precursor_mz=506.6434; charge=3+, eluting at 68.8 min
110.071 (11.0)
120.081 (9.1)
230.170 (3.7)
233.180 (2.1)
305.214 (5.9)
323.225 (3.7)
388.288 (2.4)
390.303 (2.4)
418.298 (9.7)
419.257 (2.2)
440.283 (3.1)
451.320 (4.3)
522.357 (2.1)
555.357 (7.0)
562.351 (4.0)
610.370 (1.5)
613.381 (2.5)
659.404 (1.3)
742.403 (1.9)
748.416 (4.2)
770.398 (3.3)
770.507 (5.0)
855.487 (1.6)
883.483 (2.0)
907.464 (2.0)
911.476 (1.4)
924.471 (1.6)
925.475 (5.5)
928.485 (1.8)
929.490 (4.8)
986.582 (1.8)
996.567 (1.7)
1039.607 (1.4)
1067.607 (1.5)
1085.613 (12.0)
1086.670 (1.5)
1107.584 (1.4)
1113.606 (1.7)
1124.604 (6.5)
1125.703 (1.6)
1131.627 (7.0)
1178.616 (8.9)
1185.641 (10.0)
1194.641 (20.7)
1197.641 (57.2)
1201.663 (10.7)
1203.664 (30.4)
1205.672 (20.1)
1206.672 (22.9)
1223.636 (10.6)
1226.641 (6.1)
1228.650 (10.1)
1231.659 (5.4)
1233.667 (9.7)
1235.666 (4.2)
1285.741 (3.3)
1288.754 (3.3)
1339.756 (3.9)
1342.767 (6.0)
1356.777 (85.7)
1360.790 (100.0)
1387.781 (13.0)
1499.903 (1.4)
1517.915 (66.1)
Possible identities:
1) (tmtpro)-NISEIIAK(tmtpro) and a sodium ion in place of a proton (+21.982 Da), position not fixed by the fragments | 40%
Neutral mass: 1516.908 Da
Assigned peaks: 305.214 (tag ion), 419.257 (b1+), 451.320 (y1+), 522.357 (y2+), 742.403 (a4+), 770.398 (b4+), 855.487 (a5+), 883.483 (b5+), 986.582 (y6+), 996.567 (b6+), 1039.607 (a7+), 1067.607 (b7+), 1517.915 (p+)

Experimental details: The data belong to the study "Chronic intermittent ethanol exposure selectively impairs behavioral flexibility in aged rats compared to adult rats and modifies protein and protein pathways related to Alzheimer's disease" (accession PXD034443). This sample is of Rattus norvegicus origin. Conditions of this sample: material: hippocampus; time: aged (70 weeks old at start); tmt mix: ethanol gavage and water gavage rats; fraction: 10. The peptides come from proteins digested with trypsin. The instrument used was Q Exactive HF.